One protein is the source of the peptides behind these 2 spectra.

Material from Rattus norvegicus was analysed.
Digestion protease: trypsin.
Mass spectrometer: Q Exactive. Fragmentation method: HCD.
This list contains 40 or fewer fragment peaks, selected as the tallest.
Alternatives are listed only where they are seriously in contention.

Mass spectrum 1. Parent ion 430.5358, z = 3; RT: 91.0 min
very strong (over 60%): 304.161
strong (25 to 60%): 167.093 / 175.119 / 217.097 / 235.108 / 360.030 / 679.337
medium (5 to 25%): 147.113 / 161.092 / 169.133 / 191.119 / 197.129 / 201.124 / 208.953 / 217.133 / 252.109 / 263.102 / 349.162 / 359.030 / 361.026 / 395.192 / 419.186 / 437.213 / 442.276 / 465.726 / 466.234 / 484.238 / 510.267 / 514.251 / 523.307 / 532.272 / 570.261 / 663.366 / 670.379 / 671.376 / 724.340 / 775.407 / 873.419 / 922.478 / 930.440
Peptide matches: {"FDPGH(+57.02)FLDER": 0.90}
Peaks accounted for: y(1) 175.119, a(2) 235.108, internal-GH(+57.02) 252.109, b(2) 263.102, y(2) 304.161, internal-PGH(+57.02) 349.162, y(3) 419.186, y(6) 2+ 437.213, y(7) 2+ 465.726, y(8) 2+ 514.251, y(4) 532.272, internal-H(+57.02)FLD 570.261, y(5) 679.337, internal-PGH(+57.02)FLD 724.340, y(6) 873.419, y(7) 930.440

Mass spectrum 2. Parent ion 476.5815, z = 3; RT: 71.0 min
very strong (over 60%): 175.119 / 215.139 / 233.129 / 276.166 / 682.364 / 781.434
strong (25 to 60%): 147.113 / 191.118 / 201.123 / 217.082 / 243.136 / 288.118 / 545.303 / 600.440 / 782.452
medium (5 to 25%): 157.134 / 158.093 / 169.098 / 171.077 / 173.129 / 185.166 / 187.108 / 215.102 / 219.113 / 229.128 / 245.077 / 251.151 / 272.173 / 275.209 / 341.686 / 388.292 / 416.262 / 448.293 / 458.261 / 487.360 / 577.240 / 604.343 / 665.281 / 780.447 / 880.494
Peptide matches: {"PYTDAVVHEIQR": 0.98}
Peaks accounted for: y(1)-NH3 158.093, y(1) 175.119, a(2) 233.129, internal-TDA 288.118, y(5) 2+ 341.686, y(3) 416.262, y(4) 545.303, y(5) 682.364, y(6) 781.434, y(7) 880.494

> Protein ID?
Cytochrome P450 2C11 (Cyp2c11, P08683).

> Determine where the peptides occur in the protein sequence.
PYTDAVVHEIQR (346-357), FDPGHFLDER (407-416).

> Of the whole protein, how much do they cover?
22 of the 500 residues, or 4%.